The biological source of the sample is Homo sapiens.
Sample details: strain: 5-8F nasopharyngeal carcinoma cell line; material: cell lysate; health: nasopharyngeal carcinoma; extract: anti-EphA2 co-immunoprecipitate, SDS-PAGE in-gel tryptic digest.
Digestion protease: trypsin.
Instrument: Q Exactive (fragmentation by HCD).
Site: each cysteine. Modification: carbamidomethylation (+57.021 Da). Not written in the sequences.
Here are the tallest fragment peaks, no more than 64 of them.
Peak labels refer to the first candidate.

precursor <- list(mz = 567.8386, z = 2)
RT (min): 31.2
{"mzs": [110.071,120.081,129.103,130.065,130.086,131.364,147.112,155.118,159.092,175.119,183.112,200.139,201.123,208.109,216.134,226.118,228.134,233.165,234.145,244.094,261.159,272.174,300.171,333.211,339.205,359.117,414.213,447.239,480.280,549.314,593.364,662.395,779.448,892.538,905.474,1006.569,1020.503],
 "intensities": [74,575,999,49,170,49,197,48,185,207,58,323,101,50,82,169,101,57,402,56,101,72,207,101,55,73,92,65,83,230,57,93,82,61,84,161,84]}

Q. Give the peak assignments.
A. immonium F 120.081; y1-H2O 129.103; y1-NH3 130.086; y1 147.112; immonium W 159.092; int NL-CO 200.139; y2-H2O 216.134; b2-NH3 226.118; int NL 228.134; int IF-CO 233.165; y2 234.145; int IF 261.159; int LW-CO 272.174; int LW 300.171; y3 333.211; b3-NH3 339.205; int NLW 414.213; int WIF 447.239; y4 480.280; y5 593.364; y6 779.448; y7 892.538; y8 1006.569

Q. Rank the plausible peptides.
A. KNLWIFVSK
Confidence: high, 99%